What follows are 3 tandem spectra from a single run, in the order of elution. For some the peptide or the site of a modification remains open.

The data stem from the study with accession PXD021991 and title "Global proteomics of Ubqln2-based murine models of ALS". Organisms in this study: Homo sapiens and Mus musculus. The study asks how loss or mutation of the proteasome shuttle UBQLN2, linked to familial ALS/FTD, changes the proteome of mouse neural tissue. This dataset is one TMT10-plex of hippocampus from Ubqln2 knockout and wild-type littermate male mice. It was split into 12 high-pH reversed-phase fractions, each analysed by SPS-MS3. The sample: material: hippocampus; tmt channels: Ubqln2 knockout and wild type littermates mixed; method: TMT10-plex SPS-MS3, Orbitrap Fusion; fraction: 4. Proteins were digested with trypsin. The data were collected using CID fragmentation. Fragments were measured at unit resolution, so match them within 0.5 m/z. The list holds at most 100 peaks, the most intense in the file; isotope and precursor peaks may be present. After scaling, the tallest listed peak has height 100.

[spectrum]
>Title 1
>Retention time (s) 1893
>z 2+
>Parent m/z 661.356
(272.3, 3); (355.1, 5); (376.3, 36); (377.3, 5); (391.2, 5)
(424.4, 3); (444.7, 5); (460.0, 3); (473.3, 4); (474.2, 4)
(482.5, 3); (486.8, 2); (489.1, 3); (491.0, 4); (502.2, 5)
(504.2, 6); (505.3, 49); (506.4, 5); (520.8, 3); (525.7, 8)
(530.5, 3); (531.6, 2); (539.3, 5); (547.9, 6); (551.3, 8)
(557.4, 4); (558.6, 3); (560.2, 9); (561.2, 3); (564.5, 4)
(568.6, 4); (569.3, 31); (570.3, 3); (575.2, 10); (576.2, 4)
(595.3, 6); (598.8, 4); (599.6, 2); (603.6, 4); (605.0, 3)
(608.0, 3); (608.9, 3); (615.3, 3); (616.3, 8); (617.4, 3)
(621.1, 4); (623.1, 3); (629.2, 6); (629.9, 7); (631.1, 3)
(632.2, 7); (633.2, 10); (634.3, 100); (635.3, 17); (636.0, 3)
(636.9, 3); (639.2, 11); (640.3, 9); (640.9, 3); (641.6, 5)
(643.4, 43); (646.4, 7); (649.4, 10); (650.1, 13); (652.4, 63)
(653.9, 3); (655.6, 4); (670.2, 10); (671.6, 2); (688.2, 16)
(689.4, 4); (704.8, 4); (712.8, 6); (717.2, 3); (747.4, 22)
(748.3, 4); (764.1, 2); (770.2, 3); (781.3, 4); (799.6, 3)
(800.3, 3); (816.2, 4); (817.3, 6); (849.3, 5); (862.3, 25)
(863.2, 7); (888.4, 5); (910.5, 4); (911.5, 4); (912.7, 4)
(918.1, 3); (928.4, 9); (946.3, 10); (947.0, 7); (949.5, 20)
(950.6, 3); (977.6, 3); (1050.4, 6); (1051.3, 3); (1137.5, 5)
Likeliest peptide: LASTSDIEEK(tmt) [99%]
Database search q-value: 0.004
Labelled peaks: 376.3 is y1, 505.3 is y2, 634.3 is y3, 747.4 is y4, 862.3 is y5, 949.5 is y6, 525.7 is y7++, 1137.5 is y8, 569.3 is y8++, 575.2 is b6, 688.2 is b7, 817.3 is b8, 946.3 is b9, 616.3 is y3-H2O, 560.2 is y8-H2O++, 355.1 is b4-H2O, 670.2 is b7-H2O, 928.4 is b9-H2O, 652.4 is precursor-H2O++, 377.3 is y1 iso1, 506.4 is y2 iso1, 576.2 is b6 iso1, 617.4 is y3-H2O iso1, 635.3 is y3 iso1, 748.3 is y4 iso1, 863.2 is y5 iso1, 950.6 is y6 iso1

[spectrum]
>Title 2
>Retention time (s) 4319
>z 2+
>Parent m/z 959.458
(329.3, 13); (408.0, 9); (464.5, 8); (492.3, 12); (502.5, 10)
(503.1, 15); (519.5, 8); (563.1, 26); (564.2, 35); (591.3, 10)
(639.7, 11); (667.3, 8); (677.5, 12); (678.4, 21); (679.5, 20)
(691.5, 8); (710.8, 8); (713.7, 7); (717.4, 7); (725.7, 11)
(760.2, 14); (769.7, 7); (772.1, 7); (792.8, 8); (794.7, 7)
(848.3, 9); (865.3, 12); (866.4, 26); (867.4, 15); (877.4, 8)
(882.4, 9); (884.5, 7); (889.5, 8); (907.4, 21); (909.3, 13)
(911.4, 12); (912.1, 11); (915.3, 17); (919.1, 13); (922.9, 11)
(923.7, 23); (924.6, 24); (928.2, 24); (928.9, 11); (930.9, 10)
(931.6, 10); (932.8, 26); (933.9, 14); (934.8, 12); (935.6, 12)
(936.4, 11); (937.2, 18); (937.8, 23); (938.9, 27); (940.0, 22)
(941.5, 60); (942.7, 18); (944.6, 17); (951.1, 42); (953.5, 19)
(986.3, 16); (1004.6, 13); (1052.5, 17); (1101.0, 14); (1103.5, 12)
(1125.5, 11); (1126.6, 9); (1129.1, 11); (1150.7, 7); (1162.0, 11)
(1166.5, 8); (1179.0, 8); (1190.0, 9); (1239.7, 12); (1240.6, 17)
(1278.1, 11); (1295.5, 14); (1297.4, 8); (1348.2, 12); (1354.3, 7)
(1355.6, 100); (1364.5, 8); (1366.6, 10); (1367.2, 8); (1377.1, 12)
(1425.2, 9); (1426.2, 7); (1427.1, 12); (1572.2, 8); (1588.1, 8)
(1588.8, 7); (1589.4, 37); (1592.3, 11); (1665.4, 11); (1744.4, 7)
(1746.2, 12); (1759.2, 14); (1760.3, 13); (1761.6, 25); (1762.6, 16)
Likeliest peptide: (tmt)-VYMNQVC(cam)DDTVTSR as its M+1 isotope [40%]; else (tmt)-VYMNQ(deam)VC(cam)DDTVTSR [15%]; else (tmt)-VYMN(deam)QVC(cam)DDTVTSR [10%]; else none of these [35%]
Labelled peaks, assuming the first: 678.4 is y6, 953.5 is y8, 1052.5 is y9, 713.7 is y12++, 1588.8 is y13, 794.7 is y13++, 329.3 is b1, 492.3 is b2, 1239.7 is b8, 848.3 is b5-NH3, 464.5 is a2

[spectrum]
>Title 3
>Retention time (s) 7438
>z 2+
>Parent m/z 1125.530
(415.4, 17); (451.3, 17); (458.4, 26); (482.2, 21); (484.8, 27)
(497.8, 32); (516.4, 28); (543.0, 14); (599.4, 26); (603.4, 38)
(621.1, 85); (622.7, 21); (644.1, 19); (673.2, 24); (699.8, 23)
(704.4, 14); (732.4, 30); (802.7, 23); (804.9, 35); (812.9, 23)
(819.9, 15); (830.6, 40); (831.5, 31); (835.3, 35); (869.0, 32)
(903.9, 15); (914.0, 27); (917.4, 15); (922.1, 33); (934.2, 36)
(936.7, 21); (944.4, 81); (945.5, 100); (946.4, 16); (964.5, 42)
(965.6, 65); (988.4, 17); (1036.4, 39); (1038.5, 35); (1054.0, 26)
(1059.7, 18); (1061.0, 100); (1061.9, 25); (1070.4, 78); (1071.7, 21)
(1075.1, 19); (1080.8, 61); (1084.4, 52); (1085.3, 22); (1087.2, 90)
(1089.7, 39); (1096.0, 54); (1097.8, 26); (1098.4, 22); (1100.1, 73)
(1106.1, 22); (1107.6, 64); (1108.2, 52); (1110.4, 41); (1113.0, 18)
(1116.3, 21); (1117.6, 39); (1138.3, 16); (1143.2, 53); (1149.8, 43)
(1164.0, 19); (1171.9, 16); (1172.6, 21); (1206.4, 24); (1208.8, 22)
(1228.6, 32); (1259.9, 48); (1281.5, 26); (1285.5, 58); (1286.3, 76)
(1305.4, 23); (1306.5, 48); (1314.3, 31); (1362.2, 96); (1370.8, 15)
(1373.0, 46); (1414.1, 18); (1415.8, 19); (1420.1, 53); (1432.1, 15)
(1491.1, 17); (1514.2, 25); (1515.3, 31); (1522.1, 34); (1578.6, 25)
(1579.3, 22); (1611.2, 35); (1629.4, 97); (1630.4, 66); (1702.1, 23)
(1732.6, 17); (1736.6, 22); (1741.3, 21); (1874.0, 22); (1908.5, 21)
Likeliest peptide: (tmt)-NAQESAN(deam)PEDEVDEFLGR [30%]; else (tmt)-NAQESANPEDEVDEFLGR as its M+1 isotope [10%]; else (tmt)-N(deam)AQESANPEDEVDEFLGR [5%]; else none of these [55%]
Labelled peaks, assuming the first: 621.1 is y5, 835.3 is y7, 964.5 is y8, 1305.4 is y11, 1578.6 is y14, 543.0 is b3, 945.5 is b7, 1286.3 is b10, 1629.4 is b13, 917.4 is a7, 644.1 is a4 or y11-H2O++, 1116.3 is precursor-H2O++, 946.4 is b7 iso1, 1630.4 is b13 iso1